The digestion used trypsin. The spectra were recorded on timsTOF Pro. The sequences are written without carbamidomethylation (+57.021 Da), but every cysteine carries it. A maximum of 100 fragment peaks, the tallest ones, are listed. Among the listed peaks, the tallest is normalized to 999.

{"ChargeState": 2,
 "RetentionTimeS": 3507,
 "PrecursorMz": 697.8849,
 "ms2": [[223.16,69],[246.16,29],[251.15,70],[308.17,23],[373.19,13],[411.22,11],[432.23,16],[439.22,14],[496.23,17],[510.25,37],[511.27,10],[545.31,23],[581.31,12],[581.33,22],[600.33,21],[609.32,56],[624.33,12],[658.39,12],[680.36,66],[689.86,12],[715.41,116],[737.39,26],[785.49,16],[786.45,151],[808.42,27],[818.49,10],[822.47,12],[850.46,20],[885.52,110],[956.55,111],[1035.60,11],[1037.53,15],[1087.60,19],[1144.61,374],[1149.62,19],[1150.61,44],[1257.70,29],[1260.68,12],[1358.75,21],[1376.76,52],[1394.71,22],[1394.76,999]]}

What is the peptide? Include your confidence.
* HIGMAVAGLLADAR [confident]

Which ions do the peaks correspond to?
246.16: y2 | 432.23: y4 | 545.31: y5 | 658.39: y6 | 715.41: y7 | 786.45: y8 | 885.52: y9 | 956.55: y10 | 1087.60: y11 | 1144.61: y12 | 1257.70: y13 | 251.15: b2 | 308.17: b3 | 439.22: b4 | 510.25: b5 | 609.32: b6 | 680.36: b7 | 737.39: b8 | 850.46: b9 | 1149.62: b12 | 223.16: a2 | 581.33: a6 | 822.47: a9 | 1394.76: precursor | 373.19: IGMA internal

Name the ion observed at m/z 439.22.
m/z: 439.22 | Ion: b4 | Description: the first 4 residues (HIGM), charge 1+

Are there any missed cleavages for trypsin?
There are none.

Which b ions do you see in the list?
b2, b3, b4, b5, b6, b7, b8, b9 and b12.

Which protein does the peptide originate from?
Proteasome subunit alpha type (EDS130_LOCUS10093, A0A814A4Z8, Adineta ricciae), residues 73 to 86 (shared; other genes: 5).